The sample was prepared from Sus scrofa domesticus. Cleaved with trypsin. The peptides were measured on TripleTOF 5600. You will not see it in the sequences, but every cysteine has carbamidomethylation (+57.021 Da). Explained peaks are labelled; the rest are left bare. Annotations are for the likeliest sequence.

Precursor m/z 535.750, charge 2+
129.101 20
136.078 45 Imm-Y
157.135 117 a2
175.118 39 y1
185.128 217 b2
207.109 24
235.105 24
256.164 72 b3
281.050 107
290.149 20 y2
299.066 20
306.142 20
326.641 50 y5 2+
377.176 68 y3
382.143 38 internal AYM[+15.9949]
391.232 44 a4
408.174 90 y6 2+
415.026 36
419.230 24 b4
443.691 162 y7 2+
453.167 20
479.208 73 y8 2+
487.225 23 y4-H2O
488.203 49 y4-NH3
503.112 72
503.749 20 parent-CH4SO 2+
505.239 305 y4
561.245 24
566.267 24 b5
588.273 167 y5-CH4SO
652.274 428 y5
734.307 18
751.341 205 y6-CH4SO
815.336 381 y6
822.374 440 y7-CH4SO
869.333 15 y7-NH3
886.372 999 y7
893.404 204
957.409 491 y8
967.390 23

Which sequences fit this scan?
1) IAAYM[+15.9949]QSDR | firm, 99%

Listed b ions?
b2, b3, b4 and b5.

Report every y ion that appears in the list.
y1, y2, y3, y4, y5, y6, y7 and y8.